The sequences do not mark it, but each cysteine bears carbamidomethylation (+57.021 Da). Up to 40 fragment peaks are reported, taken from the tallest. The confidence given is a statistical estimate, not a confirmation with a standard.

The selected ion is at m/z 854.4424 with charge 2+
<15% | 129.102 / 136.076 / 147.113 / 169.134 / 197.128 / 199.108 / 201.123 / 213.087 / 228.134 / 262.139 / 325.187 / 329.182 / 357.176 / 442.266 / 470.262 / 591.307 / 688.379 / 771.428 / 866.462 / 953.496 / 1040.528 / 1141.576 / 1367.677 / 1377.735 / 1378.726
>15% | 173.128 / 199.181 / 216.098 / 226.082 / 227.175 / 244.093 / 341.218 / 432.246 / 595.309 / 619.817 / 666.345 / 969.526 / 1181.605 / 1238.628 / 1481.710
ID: IINEPTSSSIAYGLDK [99%]
Modifications: none
Chemical formula: C75H122N18O27
Monoisotopic mass: 1706.8727 Da
Precursor mass error: -1.4 ppm
Share of listed intensity explained: 81%
Cleavages seen: 12 of 15
From protein: Bip (GL50803_0017121, A0A644F4P9)
Protein positions: 187-202
Organism: Giardia intestinalis
Neutral mass: 1706.870 Da
Marked peaks: y1 (147.113), y2 (262.139), y4 (432.246), y5 (595.309), y6 (666.345), y8 (866.462), y9 (953.496), y10 (1040.528), y11 (1141.576), y12 (1238.628), y12^2 (619.817), y13 (1367.677), y14 (1481.710), b2 (227.175), b3 (341.218), b4 (470.262), y1-18 (129.102), a2 (199.181), a4 (442.266), int(SI-28) (173.128), int(PT) (199.108), int(SI) (201.123), int(NE-28) (216.098), int(NE-18) (226.082), int(IN) (228.134), int(NE) (244.093), int(INE) (357.176), imm Y (136.076)

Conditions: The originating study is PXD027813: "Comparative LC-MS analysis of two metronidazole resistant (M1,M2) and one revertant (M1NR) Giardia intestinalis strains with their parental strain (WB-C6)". Sample origin: Giardia lamblia ATCC 50803. Recorded for this sample: material: trophozoite cells; medium: TYI-S-33; strain: WB-C6; genotype: parental, metronidazole sensitive. Cleaved with trypsin. Mass spectrometer: Q Exactive Plus. Fragmentation method: HCD.